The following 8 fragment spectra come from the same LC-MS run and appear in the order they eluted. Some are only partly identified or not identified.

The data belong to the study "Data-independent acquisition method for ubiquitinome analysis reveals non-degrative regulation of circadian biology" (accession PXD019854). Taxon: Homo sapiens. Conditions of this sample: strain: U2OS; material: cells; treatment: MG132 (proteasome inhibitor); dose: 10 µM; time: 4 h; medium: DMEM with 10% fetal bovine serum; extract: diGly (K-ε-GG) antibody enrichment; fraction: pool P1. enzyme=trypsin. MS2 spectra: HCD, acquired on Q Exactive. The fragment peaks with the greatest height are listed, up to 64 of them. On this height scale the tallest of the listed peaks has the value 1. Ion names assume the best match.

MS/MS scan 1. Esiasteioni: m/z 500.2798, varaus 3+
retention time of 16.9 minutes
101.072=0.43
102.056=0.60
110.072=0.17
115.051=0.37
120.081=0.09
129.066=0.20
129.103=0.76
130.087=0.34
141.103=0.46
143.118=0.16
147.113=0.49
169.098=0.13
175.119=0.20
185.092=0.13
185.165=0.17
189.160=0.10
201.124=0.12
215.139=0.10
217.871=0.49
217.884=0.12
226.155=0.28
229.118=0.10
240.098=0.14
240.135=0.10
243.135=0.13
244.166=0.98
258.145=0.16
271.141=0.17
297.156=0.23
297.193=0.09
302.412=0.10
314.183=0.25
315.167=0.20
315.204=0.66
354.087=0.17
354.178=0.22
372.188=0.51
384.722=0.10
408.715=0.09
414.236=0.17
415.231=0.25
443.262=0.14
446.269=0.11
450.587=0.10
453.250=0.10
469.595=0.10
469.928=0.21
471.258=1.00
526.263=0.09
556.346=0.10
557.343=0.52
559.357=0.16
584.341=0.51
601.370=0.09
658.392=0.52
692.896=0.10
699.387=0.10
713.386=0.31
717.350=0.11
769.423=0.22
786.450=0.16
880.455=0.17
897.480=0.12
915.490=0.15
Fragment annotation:
* 147.113 = y1
* 244.166 = y2
* 315.204 = y3
* 557.343 = y4
* 658.392 = y5
* 786.450 = y6
* 915.490 = y7
* 372.188 = b2
* 471.258 = b3
* 584.341 = b4
* 713.386 = b5
* 129.103 = y1-18
* 130.087 = y1-17
* 226.155 = y2-18
* 297.193 = y3-18
* 769.423 = y6-17
* 384.722 = y6-18^2+
* 897.480 = y7-18
* 354.178 = b2-18
* 453.250 = b3-18
* 443.262 = a3
* 556.346 = a4
* 141.103 = internal-AP-28
* 169.098 = internal-AP
* 201.124 = internal-EV-28
* 215.139 = internal-IE-28
* 229.118 = internal-EV
* 243.135 = internal-IE
* 314.183 = internal-K[GG]A
* 415.231 = internal-TK[GG]A
* 101.072 = immonium Q
* 102.056 = immonium E
Shortlist:
1. K[GG]EVIEQTK[GG]APK, probable, 85%
2. something else, outside chance, 15%
Monoisotopic mass: 1497.8151 Da
Intensity explained: 68%
Protein's organism: Homo sapiens

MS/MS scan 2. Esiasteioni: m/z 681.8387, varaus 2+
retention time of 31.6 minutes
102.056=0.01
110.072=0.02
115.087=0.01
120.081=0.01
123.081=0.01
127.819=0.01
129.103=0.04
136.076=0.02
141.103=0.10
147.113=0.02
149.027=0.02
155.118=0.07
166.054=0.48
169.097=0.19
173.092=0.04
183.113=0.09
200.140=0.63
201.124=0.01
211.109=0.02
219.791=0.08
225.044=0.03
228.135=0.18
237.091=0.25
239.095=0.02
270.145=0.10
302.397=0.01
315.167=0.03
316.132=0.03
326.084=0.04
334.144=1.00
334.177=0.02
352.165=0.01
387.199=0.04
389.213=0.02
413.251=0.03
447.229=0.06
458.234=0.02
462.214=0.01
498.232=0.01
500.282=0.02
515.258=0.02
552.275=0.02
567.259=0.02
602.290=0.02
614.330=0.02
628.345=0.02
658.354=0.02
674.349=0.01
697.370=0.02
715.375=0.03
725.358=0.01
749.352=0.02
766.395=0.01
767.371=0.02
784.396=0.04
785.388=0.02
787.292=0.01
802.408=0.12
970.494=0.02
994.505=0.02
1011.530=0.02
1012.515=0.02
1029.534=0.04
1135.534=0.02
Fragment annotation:
* 166.054 = y1
* 237.091 = y2
* 334.144 = y3
* 447.229 = y4
* 749.352 = y7
* 1135.534 = y10
* 228.135 = b2
* 315.167 = b3
* 614.330 = b5
* 1029.534 = b9
* 102.056 = y1-64
* 173.092 = y2-64
* 270.145 = y3-64
* 316.132 = y3-18
* 211.109 = b2-17
* 725.358 = b6-17
* 1011.530 = b9-18
* 1012.515 = b9-17
* 200.140 = a2
* 141.103 = internal-PA-28
* 169.097 = internal-PA
* 183.113 = internal-IS-18
* 201.124 = internal-IS
* 387.199 = internal-SGK[GG]
* 458.234 = internal-K[GG]QS
* 500.282 = internal-ISGK[GG]
* 515.258 = internal-SGK[GG]Q
Shortlist:
1. NISGK[GG]QSSLPAM[Oxidation], secure, 99%
Monoisotopic mass: 1361.6609 Da
Intensity explained: 78%
Protein's organism: Homo sapiens

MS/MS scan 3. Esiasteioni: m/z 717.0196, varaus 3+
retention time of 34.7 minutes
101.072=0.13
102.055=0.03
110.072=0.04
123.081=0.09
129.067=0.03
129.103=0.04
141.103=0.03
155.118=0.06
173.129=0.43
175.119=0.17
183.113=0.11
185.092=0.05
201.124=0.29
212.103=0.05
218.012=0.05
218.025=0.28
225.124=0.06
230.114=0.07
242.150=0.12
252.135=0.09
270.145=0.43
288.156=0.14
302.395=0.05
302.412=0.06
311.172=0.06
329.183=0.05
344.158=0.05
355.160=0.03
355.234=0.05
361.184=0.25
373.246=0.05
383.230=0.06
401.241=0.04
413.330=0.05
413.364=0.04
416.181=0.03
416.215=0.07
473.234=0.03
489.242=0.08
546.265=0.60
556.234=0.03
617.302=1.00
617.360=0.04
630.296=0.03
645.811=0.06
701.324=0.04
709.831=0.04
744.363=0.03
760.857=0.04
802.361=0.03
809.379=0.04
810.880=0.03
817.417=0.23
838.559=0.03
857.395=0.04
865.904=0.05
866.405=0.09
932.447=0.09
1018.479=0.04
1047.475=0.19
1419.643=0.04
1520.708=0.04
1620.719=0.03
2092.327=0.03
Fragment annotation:
* 175.119 = y1
* 361.184 = y3
* 489.242 = y4
* 546.265 = y5
* 617.302 = y6
* 817.417 = y8
* 932.447 = y9
* 1047.475 = y10
* 709.831 = y12^2+
* 810.880 = y14^2+
* 1018.479 = y18^2+
* 201.124 = b2
* 288.156 = b3
* 401.241 = b4
* 344.158 = y3-17
* 701.324 = y12-17^2+
* 802.361 = y14-17^2+
* 865.904 = y15-18^2+
* 183.113 = b2-18
* 270.145 = b3-18
* 383.230 = b4-18
* 173.129 = a2
* 373.246 = a4
* 129.067 = internal-AG
* 212.103 = internal-QT-18
* 230.114 = internal-QT
* 242.150 = internal-LQ
* 311.172 = internal-SLQ-18
* 329.183 = internal-SLQ
* 416.215 = internal-SSLQ
* 473.234 = internal-TEK[GG]
* 101.072 = immonium Q
* 102.055 = immonium E
* 866.405 = y15-18^2+ iso1
Shortlist:
1. ISSLQTTEK[GG]N[Deamidated]DTVAGQGER, probable, 90%
Monoisotopic mass: 2148.0295 Da
Intensity explained: 77%
Protein's organism: Homo sapiens

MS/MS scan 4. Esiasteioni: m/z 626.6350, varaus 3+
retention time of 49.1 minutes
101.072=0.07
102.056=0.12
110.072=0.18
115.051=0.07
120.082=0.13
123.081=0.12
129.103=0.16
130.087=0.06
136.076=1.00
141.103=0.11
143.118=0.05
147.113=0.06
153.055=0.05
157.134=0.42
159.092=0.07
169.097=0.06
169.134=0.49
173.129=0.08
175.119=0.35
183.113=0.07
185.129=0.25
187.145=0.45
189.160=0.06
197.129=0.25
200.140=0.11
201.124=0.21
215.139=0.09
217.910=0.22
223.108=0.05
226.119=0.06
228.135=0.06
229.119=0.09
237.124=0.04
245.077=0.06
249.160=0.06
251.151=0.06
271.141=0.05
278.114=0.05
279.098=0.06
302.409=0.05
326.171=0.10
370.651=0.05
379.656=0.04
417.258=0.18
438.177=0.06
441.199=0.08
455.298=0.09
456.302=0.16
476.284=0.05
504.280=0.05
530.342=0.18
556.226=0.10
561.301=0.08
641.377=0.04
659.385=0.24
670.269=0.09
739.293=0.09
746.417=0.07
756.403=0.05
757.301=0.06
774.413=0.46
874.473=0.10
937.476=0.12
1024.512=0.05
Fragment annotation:
* 175.119 = y1
* 417.258 = y2
* 530.342 = y3
* 659.385 = y4
* 774.413 = y5
* 937.476 = y6
* 1024.512 = y7
* 185.129 = b2
* 641.377 = y4-18
* 756.403 = y5-18
* 157.134 = a2
* 326.171 = internal-PVE
* 441.199 = internal-PVEN[Deamidated]
* 556.226 = internal-PVEN[Deamidated]D
* 670.269 = internal-PVEN[Deamidated]DN
* 102.056 = immonium E
* 136.076 = immonium Y
Shortlist:
1. IAPVEN[Deamidated]DNSYDELK[GG]R, uncertain, 45%
2. IAPVENDN[Deamidated]SYDELK[GG]R, uncertain, 40%
Protein's organism: Homo sapiens

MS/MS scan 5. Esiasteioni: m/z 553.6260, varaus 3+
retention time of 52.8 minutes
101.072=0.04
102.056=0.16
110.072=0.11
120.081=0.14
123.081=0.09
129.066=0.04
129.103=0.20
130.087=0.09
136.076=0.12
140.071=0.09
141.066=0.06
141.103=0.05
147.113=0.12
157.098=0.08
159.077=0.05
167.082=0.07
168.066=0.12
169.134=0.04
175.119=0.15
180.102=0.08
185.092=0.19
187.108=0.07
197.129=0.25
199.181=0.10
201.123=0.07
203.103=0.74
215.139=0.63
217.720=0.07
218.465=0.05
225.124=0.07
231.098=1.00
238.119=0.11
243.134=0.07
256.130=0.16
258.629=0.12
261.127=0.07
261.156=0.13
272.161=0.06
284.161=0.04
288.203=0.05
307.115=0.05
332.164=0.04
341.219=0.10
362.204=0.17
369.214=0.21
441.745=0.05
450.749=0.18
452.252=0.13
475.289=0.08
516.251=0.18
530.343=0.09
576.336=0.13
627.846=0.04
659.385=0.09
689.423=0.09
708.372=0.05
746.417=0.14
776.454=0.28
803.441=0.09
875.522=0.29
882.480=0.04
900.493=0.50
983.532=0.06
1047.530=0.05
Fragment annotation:
* 175.119 = y1
* 288.203 = y2
* 530.343 = y3
* 659.385 = y4
* 746.417 = y5
* 803.441 = y6
* 900.493 = y7
* 450.749 = y7^2+
* 1047.530 = y8
* 708.372 = y12^2+
* 243.134 = b2
* 882.480 = y7-18
* 441.745 = y7-18^2+
* 983.532 = y8-64
* 225.124 = b2-18
* 102.056 = a1
* 215.139 = a2
* 238.119 = internal-PSA-18
* 256.130 = internal-PSA
* 272.161 = internal-SAI
* 332.164 = internal-AIM[Oxidation]
* 369.214 = internal-LPSA
* 516.251 = internal-PSAIM[Oxidation]
Shortlist:
1. ELPSAIM[Oxidation]PGSEK[GG]IR selected as M+1, secure, 99%
Monoisotopic mass: 1656.8505 Da
Intensity explained: 36%
Protein's organism: Homo sapiens

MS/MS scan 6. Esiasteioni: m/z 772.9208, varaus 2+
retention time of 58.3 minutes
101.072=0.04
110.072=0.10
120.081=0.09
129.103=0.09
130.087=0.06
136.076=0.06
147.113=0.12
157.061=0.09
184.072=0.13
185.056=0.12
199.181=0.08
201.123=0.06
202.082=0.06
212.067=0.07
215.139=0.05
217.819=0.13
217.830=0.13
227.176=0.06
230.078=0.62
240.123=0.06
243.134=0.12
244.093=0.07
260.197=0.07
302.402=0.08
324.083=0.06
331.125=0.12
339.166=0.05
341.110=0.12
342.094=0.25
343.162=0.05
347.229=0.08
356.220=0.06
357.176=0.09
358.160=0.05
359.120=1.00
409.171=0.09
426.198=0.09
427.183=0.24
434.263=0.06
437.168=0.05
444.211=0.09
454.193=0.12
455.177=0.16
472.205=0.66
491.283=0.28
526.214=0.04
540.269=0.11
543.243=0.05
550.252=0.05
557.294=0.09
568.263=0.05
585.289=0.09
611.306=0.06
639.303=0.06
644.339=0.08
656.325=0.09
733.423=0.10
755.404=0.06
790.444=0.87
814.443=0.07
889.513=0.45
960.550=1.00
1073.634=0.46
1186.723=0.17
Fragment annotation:
* 147.113 = y1
* 260.197 = y2
* 347.229 = y3
* 434.263 = y4
* 491.283 = y5
* 733.423 = y6
* 790.444 = y7
* 889.513 = y8
* 960.550 = y9
* 1073.634 = y10
* 1186.723 = y11
* 230.078 = b2
* 359.120 = b3
* 472.205 = b4
* 585.289 = b5
* 656.325 = b6
* 129.103 = y1-18
* 130.087 = y1-17
* 212.067 = b2-18
* 341.110 = b3-18
* 342.094 = b3-17
* 454.193 = b4-18
* 455.177 = b4-17
* 568.263 = b5-17
* 639.303 = b6-17
* 202.082 = a2
* 331.125 = a3
* 444.211 = a4
* 557.294 = a5
* 199.181 = internal-LI-28
* 201.123 = internal-SL
* 215.139 = internal-EL-28
* 227.176 = internal-LI
* 243.134 = internal-EL
* 356.220 = internal-ELI
* 358.160 = internal-N[Deamidated]EL
Shortlist:
1. NN[Deamidated]ELIAVGK[GG]GSSLK, probable, 85%
2. something else, outside chance, 15%
Monoisotopic mass: 1543.8206 Da
Intensity explained: 77%
Protein's organism: Homo sapiens

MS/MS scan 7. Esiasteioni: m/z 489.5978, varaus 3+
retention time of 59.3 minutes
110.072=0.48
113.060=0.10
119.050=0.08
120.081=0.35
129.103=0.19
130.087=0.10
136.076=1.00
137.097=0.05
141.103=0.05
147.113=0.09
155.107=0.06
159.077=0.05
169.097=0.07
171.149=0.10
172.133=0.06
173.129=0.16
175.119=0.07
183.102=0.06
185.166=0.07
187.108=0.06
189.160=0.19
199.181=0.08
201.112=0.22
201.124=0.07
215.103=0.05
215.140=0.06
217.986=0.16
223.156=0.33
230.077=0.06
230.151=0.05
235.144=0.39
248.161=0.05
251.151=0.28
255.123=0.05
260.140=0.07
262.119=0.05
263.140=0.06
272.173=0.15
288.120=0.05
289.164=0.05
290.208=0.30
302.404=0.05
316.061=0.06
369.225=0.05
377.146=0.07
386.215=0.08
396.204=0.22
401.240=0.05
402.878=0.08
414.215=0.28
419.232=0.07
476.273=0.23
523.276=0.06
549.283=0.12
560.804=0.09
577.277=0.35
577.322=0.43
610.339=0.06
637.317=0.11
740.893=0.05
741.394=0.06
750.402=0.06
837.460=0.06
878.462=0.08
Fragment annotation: nothing assigned
Shortlist: no confident match

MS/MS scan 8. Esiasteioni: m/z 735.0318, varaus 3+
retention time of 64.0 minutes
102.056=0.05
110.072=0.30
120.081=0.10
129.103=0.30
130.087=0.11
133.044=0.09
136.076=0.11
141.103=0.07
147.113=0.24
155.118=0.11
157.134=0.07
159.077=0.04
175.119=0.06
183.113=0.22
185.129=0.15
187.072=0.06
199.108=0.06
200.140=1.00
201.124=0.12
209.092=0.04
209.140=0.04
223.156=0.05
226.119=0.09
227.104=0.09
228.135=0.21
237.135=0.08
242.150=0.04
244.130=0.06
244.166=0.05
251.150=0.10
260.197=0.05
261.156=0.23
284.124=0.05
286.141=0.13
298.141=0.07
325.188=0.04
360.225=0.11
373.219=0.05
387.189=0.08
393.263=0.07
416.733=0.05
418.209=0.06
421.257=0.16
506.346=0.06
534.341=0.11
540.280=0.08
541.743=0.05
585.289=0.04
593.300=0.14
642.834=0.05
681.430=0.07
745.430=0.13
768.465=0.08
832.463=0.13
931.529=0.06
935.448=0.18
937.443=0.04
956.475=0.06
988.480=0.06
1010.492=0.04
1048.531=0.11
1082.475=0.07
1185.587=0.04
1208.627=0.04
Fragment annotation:
* 147.113 = y1
* 260.197 = y2
* 745.430 = y6
* 373.219 = y6^2+
* 832.463 = y7
* 416.733 = y7^2+
* 931.529 = y8
* 988.480 = y16^2+
* 228.135 = b2
* 325.188 = b3
* 129.103 = y1-18
* 130.087 = y1-17
* 681.430 = y6-64
* 768.465 = y7-64
* 956.475 = y16-64^2+
* 200.140 = a2
* 298.141 = internal-PEA
* 540.280 = internal-PEAK[GG]
* 102.056 = immonium E
* 133.044 = immonium C(cam)
Shortlist:
1. NLPEAK[GG]C[Carbamidomethyl]SEEVSPM[Oxidation]QLIK, probable, 90%
Monoisotopic mass: 2202.0661 Da
Intensity explained: 42%
Protein's organism: Homo sapiens